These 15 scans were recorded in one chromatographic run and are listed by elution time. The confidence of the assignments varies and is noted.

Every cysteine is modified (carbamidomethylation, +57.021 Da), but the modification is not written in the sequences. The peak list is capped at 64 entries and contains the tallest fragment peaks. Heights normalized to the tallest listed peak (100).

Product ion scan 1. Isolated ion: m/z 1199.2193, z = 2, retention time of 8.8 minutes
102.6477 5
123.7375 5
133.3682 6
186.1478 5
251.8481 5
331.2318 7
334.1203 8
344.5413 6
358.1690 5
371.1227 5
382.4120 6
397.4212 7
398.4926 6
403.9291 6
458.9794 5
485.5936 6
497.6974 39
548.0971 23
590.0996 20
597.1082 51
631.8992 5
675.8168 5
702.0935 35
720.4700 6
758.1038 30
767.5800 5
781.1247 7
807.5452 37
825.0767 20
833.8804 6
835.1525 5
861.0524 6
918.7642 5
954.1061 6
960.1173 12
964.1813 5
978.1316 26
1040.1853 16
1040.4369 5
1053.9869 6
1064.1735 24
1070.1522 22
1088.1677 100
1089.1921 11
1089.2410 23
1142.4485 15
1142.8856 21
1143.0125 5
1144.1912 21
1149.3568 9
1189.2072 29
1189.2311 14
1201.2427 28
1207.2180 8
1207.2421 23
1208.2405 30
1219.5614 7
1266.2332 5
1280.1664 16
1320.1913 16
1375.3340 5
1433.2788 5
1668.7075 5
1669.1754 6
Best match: no reliable match

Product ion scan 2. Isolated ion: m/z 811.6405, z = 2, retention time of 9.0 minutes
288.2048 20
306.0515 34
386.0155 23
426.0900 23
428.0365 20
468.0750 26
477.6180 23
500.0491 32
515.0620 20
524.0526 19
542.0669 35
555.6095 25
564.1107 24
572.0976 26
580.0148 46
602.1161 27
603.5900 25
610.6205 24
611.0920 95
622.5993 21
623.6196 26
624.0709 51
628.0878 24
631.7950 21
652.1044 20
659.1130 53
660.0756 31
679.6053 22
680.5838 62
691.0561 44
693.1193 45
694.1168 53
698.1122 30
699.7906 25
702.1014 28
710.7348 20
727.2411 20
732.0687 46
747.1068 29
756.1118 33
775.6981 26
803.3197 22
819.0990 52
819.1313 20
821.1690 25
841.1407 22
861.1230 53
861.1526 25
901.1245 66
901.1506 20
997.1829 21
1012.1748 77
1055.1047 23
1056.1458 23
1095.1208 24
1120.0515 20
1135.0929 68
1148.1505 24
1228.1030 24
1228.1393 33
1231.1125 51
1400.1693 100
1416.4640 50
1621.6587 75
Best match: no reliable match

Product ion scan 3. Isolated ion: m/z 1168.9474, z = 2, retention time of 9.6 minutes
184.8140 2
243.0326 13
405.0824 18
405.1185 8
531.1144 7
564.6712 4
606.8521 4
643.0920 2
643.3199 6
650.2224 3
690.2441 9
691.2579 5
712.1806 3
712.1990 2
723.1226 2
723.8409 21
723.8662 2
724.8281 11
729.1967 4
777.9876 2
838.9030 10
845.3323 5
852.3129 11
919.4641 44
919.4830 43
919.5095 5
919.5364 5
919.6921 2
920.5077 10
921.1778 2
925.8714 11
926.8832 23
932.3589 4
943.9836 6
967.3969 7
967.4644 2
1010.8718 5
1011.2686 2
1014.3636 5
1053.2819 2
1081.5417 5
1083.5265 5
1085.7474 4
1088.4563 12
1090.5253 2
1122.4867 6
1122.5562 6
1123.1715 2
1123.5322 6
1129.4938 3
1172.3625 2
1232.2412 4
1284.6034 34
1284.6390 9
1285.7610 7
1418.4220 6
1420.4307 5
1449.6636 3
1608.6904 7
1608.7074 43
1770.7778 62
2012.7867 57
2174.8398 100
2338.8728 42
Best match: no confident match

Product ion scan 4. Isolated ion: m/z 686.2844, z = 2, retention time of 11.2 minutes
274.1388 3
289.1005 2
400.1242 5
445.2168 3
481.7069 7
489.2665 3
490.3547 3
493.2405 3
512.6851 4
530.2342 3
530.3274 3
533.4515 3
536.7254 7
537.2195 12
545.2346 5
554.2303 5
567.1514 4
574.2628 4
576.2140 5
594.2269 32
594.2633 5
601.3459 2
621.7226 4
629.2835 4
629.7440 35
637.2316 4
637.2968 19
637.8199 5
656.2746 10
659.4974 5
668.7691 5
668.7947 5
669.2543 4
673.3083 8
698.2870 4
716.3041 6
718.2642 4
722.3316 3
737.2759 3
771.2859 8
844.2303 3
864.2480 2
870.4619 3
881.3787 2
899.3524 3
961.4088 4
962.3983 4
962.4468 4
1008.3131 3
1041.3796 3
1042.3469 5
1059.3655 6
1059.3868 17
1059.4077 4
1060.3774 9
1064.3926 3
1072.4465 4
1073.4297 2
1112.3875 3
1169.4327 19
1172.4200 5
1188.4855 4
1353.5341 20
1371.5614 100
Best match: unknown

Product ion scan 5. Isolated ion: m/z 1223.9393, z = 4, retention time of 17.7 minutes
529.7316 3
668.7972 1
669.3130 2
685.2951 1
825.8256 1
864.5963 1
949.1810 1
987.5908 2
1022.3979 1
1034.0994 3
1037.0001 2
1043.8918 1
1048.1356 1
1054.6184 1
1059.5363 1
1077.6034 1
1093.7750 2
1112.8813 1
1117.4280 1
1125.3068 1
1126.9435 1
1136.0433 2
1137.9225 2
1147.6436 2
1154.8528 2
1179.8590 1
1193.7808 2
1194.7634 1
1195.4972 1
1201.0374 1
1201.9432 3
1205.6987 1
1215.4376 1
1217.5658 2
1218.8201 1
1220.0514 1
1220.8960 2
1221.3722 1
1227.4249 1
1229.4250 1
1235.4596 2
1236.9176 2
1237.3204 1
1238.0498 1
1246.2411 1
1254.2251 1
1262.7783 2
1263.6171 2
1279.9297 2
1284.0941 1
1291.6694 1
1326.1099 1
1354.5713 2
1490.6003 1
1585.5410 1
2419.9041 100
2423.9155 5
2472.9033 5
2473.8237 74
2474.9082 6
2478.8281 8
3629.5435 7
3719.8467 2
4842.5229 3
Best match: unassigned

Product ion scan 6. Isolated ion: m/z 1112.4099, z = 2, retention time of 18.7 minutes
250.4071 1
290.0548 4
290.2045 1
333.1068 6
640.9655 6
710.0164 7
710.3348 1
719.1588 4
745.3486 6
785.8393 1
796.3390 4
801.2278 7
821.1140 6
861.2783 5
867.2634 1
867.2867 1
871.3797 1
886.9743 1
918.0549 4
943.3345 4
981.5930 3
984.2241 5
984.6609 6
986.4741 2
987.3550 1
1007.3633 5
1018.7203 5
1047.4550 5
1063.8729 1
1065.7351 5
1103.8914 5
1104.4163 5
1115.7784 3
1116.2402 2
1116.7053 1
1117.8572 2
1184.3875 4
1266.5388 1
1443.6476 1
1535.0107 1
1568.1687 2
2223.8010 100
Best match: no peptide assigned

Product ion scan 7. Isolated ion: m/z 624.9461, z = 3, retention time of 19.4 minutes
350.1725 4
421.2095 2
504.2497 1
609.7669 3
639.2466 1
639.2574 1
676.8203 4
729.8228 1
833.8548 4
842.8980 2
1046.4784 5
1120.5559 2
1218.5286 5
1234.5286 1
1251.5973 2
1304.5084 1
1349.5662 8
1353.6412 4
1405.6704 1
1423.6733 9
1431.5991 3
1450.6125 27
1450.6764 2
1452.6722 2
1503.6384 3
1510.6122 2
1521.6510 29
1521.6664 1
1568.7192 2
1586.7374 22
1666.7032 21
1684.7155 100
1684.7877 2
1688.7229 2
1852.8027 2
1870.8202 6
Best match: no peptide assigned

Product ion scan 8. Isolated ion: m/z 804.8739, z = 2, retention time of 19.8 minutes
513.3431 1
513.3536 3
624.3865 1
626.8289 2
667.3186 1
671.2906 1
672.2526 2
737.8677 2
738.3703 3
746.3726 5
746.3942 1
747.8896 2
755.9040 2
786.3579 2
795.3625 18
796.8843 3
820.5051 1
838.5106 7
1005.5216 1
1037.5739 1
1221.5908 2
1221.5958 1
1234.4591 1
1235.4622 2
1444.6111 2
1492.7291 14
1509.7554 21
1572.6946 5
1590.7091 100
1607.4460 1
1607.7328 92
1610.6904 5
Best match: not identified

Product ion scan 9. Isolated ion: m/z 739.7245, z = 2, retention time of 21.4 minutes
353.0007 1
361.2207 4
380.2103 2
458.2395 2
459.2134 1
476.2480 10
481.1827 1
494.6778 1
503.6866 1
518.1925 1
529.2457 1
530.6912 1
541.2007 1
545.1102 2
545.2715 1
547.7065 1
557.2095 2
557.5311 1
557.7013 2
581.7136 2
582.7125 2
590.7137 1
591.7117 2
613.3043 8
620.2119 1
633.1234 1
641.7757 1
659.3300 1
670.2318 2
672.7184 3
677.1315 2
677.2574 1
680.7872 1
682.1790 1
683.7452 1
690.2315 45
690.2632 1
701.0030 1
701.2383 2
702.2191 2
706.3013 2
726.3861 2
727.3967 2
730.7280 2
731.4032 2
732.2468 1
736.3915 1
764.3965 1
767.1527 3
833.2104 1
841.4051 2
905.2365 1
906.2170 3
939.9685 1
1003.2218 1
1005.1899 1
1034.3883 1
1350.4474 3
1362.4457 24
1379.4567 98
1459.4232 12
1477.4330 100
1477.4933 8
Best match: no reliable match

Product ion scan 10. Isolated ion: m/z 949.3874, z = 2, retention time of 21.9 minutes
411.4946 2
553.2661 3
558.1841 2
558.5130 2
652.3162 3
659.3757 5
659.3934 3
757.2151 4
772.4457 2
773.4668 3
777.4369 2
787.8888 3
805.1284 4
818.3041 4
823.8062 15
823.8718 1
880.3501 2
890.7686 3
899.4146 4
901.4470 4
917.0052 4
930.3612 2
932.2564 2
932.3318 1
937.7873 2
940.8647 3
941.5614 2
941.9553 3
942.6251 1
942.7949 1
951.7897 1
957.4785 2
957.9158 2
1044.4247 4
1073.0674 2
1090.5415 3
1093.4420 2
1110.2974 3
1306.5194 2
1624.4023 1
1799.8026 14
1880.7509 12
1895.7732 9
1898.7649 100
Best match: no confident match

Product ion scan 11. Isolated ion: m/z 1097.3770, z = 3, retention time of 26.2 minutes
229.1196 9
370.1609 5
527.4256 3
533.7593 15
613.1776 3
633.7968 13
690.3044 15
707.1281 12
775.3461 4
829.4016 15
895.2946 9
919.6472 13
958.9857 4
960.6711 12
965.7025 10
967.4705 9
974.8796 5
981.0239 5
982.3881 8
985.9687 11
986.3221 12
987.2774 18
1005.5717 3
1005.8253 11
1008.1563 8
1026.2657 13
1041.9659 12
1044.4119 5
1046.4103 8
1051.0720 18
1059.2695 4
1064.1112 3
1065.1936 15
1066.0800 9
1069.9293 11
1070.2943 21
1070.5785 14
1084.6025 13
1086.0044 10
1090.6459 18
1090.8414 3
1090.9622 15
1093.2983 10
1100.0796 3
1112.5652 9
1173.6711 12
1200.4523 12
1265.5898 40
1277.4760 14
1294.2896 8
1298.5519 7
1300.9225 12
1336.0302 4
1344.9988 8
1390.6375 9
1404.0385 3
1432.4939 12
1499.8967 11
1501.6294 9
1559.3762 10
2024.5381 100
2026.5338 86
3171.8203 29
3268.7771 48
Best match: no confident match

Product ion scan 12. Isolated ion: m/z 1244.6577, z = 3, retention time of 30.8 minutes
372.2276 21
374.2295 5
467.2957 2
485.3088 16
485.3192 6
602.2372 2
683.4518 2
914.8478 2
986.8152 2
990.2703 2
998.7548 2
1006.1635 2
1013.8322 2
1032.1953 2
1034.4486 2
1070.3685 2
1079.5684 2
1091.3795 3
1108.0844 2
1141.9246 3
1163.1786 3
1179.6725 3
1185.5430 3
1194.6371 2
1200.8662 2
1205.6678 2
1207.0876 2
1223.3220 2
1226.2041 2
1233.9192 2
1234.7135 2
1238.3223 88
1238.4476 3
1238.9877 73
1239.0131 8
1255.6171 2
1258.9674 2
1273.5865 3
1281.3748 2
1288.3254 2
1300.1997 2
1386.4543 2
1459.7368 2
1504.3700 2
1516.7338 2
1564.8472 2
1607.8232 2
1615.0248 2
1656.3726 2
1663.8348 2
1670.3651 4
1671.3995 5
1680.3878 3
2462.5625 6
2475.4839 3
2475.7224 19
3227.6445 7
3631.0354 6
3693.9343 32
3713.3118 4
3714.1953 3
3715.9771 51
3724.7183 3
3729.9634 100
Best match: unknown

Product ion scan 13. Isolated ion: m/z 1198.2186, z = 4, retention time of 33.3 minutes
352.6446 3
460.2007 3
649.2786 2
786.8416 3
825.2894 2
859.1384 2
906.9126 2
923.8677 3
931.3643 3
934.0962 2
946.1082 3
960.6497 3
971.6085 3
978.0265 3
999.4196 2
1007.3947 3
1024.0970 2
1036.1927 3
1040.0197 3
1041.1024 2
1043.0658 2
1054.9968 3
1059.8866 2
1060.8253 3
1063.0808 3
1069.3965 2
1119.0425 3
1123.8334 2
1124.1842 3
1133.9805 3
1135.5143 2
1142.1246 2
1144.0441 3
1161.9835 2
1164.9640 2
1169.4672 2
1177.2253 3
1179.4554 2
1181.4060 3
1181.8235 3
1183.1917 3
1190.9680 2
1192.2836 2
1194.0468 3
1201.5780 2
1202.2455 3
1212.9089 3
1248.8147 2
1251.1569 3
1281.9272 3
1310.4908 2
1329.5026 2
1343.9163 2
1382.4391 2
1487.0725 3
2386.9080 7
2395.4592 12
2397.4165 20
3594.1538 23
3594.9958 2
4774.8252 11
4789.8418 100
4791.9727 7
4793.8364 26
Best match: no peptide assigned

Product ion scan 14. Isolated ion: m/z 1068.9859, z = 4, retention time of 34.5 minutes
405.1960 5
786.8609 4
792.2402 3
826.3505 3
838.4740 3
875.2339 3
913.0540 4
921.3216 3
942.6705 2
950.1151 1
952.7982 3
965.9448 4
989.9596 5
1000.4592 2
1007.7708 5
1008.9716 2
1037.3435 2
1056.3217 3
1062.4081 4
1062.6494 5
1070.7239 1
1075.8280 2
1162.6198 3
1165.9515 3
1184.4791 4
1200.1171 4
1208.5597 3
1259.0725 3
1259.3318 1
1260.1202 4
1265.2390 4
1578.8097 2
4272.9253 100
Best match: not identified

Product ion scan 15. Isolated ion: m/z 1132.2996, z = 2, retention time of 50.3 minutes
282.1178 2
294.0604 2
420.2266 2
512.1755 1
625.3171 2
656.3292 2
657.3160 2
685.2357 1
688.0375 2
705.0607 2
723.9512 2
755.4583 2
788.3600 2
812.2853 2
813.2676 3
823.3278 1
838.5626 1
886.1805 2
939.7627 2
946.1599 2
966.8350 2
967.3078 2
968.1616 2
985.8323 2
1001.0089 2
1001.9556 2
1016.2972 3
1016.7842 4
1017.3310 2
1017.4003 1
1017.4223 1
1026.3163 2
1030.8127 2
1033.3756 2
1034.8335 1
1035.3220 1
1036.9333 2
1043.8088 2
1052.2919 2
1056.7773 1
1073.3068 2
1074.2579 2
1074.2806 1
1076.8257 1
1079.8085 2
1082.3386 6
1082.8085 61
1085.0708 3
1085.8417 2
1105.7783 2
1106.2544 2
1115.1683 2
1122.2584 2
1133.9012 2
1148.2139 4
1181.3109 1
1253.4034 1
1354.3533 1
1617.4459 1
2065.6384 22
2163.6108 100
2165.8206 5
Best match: unknown

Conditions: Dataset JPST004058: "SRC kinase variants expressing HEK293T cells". The origin of the sample is Homo sapiens. Conditions of this sample: strain: HEK293T; material: cell lysate; extract: TiO2 phosphopeptide enrichment. Proteolysis: trypsin.